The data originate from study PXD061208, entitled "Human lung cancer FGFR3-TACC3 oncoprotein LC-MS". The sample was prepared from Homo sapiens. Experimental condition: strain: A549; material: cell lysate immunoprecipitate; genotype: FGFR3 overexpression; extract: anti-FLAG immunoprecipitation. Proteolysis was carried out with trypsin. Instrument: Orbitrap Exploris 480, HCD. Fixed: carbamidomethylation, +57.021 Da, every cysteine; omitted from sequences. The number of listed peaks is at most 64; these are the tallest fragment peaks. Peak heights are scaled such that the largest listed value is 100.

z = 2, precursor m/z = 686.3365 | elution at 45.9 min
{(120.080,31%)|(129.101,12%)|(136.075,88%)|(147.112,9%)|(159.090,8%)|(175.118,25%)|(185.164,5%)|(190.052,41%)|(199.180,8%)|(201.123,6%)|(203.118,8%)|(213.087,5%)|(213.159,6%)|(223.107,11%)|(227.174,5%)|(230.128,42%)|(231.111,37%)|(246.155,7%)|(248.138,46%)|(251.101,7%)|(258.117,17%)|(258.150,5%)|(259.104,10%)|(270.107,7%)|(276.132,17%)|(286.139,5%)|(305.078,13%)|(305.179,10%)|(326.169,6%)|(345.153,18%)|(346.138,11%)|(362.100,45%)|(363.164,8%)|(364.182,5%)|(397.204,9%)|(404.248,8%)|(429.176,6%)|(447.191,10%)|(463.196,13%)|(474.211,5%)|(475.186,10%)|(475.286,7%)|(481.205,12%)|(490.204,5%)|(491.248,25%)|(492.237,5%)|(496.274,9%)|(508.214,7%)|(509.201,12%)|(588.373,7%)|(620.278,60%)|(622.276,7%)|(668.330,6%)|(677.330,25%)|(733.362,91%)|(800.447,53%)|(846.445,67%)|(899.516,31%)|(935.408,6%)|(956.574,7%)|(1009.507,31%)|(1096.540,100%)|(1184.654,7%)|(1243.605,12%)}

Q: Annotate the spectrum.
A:
| m/z | ion |
|---|---|
| 120.080 | imm. F |
| 136.075 | imm. Y |
| 175.118 | y1 |
| 199.180 | int(LI-28) |
| 223.107 | int(SY-28) |
| 227.174 | int(LI) |
| 246.155 | y2 |
| 248.138 | a2 |
| 251.101 | int(SY) |
| 259.104 | b2-17 |
| 276.132 | b2 |
| 345.153 | b3-18 |
| 346.138 | b3-17 |
| 363.164 | b3 |
| 364.182 | int(SYL) |
| 474.211 | y4-17 |
| 508.214 | b4-18 |
| 509.201 | b4-17 |
| 620.278 | y5 |
| 677.330 | precursor-18^2 |
| 733.362 | y6 |
| 846.445 | y7 |
| 1009.507 | y8 |
| 1096.540 | y9 |
| 1243.605 | y10 |

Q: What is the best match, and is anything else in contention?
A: QFSYLIENMAR
Certainty: secure, 99%

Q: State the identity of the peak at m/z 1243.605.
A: The m/z 1243.605 peak is y10, meaning the last 10 residues (FSYLIENMAR), charge 1+.